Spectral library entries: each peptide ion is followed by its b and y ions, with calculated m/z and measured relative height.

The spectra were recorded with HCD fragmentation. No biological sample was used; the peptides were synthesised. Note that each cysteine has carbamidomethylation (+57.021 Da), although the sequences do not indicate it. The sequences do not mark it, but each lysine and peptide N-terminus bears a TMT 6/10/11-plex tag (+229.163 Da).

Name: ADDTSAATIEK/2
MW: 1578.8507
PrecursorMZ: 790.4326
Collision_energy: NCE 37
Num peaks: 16
301.207 210 b1
376.276 579 y1
416.234 440 b2
505.318 410 y2
531.261 999 b3
618.402 210 y3
632.309 180 b4
719.341 200 b5
719.450 250 y4
948.556 170 y7
962.463 330 b8
1049.604 410 y8
1075.547 150 b9
1164.631 170 y9
1204.589 220 b10
1279.658 140 y10

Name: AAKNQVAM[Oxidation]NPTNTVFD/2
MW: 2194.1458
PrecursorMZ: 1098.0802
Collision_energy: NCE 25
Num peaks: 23
281.113 20 y2
301.207 30 b1
372.244 20 b2
595.272 10 y5
644.876 40 b8++
701.897 160 b9++
729.502 30 b3
750.424 20 b10++
793.373 160 y7
800.948 150 b11++
843.545 30 b4
857.969 370 b12++
907.416 40 y8
908.493 579 b13++
958.027 999 b14++
971.604 50 b5
1031.561 569 b15++
1054.451 20 y9
1070.672 120 b6
1125.488 40 y10
1141.709 70 b7
1288.745 70 b8
1402.788 140 b9

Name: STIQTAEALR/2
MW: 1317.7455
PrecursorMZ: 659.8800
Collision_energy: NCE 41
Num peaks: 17
175.119 999 y1
288.203 60 y2
317.202 160 b1
359.240 240 y3
418.250 270 b2
488.283 30 y4
531.334 350 b3
559.320 70 y5
659.393 340 b4
660.367 320 y6
760.440 170 b5
788.426 100 y7
831.477 150 b6
901.510 60 y8
960.520 190 b7
1002.558 80 y9
1031.557 70 b8

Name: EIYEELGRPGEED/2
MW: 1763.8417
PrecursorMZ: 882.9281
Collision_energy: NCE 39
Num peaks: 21
134.045 50 y1
263.087 40 y2
359.213 999 b1
449.151 10 y4
472.297 350 b2
546.204 340 y5
610.330 70 b8++
635.360 150 b3
702.305 20 y6
751.888 20 b11++
759.327 50 y7
764.403 190 b4
816.409 20 b12++
872.411 100 y8
893.445 210 b5
1001.453 60 y9
1006.529 50 b6
1063.551 60 b7
1130.496 40 y10
1293.559 70 y11
1406.643 60 y12

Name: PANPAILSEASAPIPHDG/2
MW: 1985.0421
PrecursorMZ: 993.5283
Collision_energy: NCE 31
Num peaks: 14
328.125 160 y3
425.178 999 y4
512.303 210 b3
635.315 160 y6
680.393 70 b5
793.477 110 b6
898.499 30 b16++
906.561 110 b7
956.012 30 b17++
1122.636 70 b9
1193.673 90 b10
1280.705 80 b11
1351.742 150 b12
1561.879 110 b14

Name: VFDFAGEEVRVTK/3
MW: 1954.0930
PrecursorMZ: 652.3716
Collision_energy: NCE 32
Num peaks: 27
329.239 230 b1
366.750 10 y4++
376.276 150 y1
416.284 999 y5++
476.307 70 b2
477.323 220 y2
480.806 270 y6++
545.327 10 y7++
573.838 30 y8++
576.392 200 y3
591.334 490 b3
609.356 60 y9++
682.890 979 y10++
690.361 120 b10++
738.402 110 b4
739.896 30 b11++
740.404 140 y11++
790.420 30 b12++
809.440 150 b5
813.938 569 y12++
831.561 10 y5
866.461 100 b6
960.604 10 y6
995.504 190 b7
1124.546 320 b8
1146.668 30 y8
1223.615 20 b9

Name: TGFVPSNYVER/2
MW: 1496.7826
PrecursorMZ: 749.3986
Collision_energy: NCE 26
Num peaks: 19
175.119 599 y1
304.162 160 y2
331.218 250 b1
388.239 120 b2
403.230 20 y3
535.308 450 b3
566.293 30 y4
634.376 999 b4
680.336 20 y5
767.368 30 y6
818.461 60 b6
864.421 819 y7
932.504 210 b7
963.489 190 y8
1095.567 190 b8
1110.558 110 y9
1167.579 410 y10
1194.636 140 b9
1323.678 370 b10

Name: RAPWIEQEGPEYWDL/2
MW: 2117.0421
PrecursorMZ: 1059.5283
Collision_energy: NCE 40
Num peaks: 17
132.102 50 y1
247.129 60 y2
386.271 939 b1
457.308 340 b2
554.361 60 b3
555.817 699 b7++
620.338 779 b8++
648.849 999 b9++
697.375 270 b10++
740.440 390 b4
761.896 470 b11++
853.525 260 b5
982.567 599 b6
1110.626 200 b7
1239.668 350 b8
1296.690 350 b9
1522.785 160 b11

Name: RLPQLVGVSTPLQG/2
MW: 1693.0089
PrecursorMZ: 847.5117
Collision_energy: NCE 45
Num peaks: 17
204.098 418 y2
317.182 92 y3
386.271 795 b1
414.235 92 y4
497.324 999 b7++
499.355 133 b2
546.858 214 b8++
590.374 112 b9++
596.408 102 b3
640.898 20 b10++
724.467 245 b4
837.551 173 b5
936.619 51 b6
993.641 265 b7
1092.709 31 b8
1179.741 31 b9
1280.789 10 b10

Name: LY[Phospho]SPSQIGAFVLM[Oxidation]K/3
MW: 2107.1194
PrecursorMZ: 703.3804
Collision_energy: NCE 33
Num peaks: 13
318.701 270 y3++
376.276 989 y1
441.770 90 y5++
523.311 589 y2
586.284 100 b2
636.395 999 y3
673.316 410 b3
735.464 350 y4
857.401 180 b5
882.532 260 y5
985.459 400 b6
1010.591 390 y7
1226.602 200 b9

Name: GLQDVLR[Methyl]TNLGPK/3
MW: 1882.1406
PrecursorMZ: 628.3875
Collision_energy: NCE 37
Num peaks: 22
237.168 50 y2++
265.679 10 y3++
287.192 100 b1
376.276 120 y1
400.276 110 b2
473.328 330 y2
513.319 60 b7++
514.824 30 y7++
528.334 100 b3
530.350 529 y3
563.843 20 b8++
571.366 80 y8++
620.901 999 y9++
643.361 779 b4
677.406 40 b10++
678.414 80 y10++
705.917 60 b11++
742.430 320 b5
757.477 110 y5
798.985 60 y12++
855.514 340 b6
858.525 160 y6

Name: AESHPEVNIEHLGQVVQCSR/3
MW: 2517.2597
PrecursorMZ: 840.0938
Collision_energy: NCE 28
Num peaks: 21
490.256 222 b7++
547.277 444 b8++
592.304 333 y10++
603.819 444 b9++
649.309 111 y5
654.341 333 b4
668.341 444 b10++
736.870 777 b11++
748.377 111 y6
793.412 555 b12++
819.923 111 y14++
821.923 222 b13++
876.436 111 y7
885.952 111 b14++
932.970 222 y16++
933.457 999 y8
935.486 222 b15++
1046.541 444 y9
1183.600 222 y10
1312.643 222 y11
1335.674 111 b10

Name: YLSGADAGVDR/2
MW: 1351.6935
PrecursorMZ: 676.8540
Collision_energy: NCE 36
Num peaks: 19
175.119 569 y1
290.146 30 y2
389.214 10 y3
393.234 350 b1
446.236 40 y4
506.318 210 b2
517.273 999 y5
593.350 110 b3
650.371 80 b4
703.337 20 y7
721.408 90 b5
760.358 70 y8
836.435 619 b6
847.390 220 y9
907.472 90 b7
960.474 230 y10
964.494 230 b8
1063.562 50 b9
1178.589 180 b10

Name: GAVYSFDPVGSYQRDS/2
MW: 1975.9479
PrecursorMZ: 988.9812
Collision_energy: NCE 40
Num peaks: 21
221.077 20 y2
287.192 300 b1
358.229 799 b2
377.178 40 y3
456.215 10 y8++
457.297 579 b3
505.237 40 y4
620.361 270 b4
668.300 30 y5
707.393 200 b5
755.332 30 y6
812.353 50 y7
854.461 60 b6
911.422 10 y8
969.488 480 b7
1008.474 999 y9
1066.541 10 b8
1123.501 10 y10
1165.609 10 b9
1357.602 20 y12
1520.665 10 y13